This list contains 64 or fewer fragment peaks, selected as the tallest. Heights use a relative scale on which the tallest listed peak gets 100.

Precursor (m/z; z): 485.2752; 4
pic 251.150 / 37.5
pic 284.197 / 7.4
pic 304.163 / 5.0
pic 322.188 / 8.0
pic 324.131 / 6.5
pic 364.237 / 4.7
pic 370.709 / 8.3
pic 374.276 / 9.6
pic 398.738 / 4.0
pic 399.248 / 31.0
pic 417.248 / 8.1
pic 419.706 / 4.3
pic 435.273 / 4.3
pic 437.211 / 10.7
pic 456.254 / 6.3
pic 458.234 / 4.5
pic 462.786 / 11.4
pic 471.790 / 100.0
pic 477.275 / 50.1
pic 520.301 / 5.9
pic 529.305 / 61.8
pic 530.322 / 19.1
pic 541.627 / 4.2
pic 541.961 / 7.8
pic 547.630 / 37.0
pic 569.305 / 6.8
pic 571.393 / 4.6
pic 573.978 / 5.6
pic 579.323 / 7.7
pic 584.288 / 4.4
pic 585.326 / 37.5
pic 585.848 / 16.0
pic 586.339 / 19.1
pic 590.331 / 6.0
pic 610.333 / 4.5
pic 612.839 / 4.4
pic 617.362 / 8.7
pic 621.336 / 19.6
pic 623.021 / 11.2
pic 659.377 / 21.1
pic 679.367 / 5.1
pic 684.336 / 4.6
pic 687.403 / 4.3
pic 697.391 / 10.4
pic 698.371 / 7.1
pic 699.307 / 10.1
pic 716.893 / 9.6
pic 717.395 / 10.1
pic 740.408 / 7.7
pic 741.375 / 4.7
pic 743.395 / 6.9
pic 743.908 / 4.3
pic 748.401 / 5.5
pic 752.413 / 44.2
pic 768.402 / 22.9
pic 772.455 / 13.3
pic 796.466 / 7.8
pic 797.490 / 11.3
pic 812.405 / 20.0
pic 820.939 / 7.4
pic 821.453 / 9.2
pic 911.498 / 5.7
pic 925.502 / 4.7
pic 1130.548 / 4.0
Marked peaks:
* 374.276 = y3
* 687.403 = y6
* 471.790 = y8(2+)
* 529.305 = y9(2+)
* 585.848 = y10(2+)
* 659.377 = y11(2+)
* 716.893 = y12(2+)
* 752.413 = y13(2+)
* 820.939 = y14(2+)
* 547.630 = y14(3+)
* 585.326 = y15(3+)
* 623.021 = y16(3+)
* 435.273 = b4
* 621.336 = b6
* 768.402 = b7
* 462.786 = y8-H2O(2+)
* 520.301 = y9-H2O(2+)
* 740.408 = a7
* 251.150 = internal-LH
* 322.188 = internal-LHA
* 324.131 = internal-HAD
* 364.237 = internal-ILH
* 437.211 = internal-LHAD
* 717.395 = y12(2+) isotope
Putative peptide: AILHADFLDVRPTDKVK (99%)
Calculated monoisotopic mass: 1937.0734 Da | Mass error: -0.9 ppm | Protein match: Large ribosomal subunit protein bL25 (rplY, Q1D293) | Position in protein: 90-106 | Taxon: Myxococcus xanthus | Order not fixed by the main ion series: V10-R11, P12-D14, K15-K17

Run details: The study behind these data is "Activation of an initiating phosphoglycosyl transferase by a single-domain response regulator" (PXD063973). organism=Myxococcus xanthus DK 1622. Sample details: strain: DK1622 background; material: cells. Proteins were proteolysed with trypsin. Mass spectrometer Orbitrap Exploris 480, fragmentation HCD.